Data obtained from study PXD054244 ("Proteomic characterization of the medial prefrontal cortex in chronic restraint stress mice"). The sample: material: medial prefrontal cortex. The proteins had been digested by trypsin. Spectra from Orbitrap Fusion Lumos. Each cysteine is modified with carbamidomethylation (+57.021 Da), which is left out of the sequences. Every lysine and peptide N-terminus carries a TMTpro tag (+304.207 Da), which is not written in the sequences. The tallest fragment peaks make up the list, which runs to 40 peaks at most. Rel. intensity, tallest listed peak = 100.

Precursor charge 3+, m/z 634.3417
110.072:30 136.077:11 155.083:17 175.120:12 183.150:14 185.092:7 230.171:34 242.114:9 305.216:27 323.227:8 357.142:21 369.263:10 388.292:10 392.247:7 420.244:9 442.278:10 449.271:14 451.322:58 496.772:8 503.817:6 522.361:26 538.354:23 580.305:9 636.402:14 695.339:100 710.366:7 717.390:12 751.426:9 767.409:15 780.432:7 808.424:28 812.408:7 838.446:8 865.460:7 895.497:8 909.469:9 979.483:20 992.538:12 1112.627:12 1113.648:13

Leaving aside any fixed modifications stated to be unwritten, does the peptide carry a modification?
Nope.

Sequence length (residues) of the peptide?
A total of 13 residues.

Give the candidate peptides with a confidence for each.
SGMDLTPGSDNAK - 0.99

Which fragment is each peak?
155.083 internal-PG, 242.114 internal-PGS, 305.216 intact tag, 357.142 internal-PGSD, 392.247 b1, 449.271 b2, 451.322 y1, 496.772 y7^2, 522.361 y2, 580.305 b3, 636.402 y3, 695.339 b4, 751.426 y4, 780.432 a5, 808.424 b5, 909.469 b6, 992.538 y7

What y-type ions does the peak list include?
y1, y2, y3, y4 and y7.

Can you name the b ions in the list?
b1, b2, b3, b4, b5 and b6.